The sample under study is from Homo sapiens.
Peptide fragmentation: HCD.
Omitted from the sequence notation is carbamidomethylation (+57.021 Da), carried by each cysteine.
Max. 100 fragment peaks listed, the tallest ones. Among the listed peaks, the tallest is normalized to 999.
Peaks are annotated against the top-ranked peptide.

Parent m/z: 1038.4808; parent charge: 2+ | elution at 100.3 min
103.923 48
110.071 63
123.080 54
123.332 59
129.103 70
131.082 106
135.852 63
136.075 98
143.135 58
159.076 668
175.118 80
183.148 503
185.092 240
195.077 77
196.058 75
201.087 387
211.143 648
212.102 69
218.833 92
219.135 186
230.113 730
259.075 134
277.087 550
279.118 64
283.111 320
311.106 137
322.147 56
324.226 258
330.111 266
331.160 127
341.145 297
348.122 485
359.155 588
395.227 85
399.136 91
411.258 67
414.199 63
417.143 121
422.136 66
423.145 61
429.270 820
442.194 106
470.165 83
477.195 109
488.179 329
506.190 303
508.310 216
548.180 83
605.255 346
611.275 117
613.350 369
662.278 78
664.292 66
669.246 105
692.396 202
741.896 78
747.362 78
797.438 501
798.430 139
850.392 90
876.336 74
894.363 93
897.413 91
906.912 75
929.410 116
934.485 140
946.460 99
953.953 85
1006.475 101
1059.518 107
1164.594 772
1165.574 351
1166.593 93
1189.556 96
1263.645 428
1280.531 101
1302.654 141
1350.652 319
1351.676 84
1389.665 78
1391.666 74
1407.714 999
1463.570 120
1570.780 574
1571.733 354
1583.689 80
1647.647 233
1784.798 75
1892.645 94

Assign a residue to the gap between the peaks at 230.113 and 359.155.
The gap comes to 129.042. The residue that fits is glutamate (E), residue mass 129.043.

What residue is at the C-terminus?
Serine (S).

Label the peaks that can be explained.
y2 (219.135) | y4 (429.270) | y6 (613.350) | y8 (797.438) | y9 (934.485) | y11 (1164.594) | y12 (1263.645) | y14 (1407.714) | y15 (1570.780) | b2 (159.076) | b3 (230.113) | b4 (359.155) | b5 (506.190) | b6 (669.246) | b18++ (929.410) | y4-H2O (411.258) | y16-H2O++ (850.392) | b3-H2O (212.102) | b4-H2O (341.145) | b5-CH4SO (442.194) | b5-H2O (488.179) | b6-CH4SO (605.255) | b7-CH4SO (662.278) | b9-H2O (894.363) | b16-CH4SO (1583.689) | a2 (131.082) | a4 (331.160) | prec-CH4SO++ (1006.475) | PL-CO internal (183.148) | PS internal (185.092) | AE internal (201.087) | PL internal (211.143) | EM(+15.99)-H2O internal (259.075) | EM(+15.99) internal (277.087) | M(+15.99)Y-CO internal (283.111) | M(+15.99)Y internal (311.106) | PLL internal (324.226) | AEM(+15.99)-H2O internal (330.111) | AEM(+15.99) internal (348.122) | PSPL internal (395.227) | PSPLL internal (508.310) | imm(H) (110.071) | imm(Y) (136.075)

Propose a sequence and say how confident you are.
SAAEM(+15.99)YGSVTEHPSPSPLLS, 99%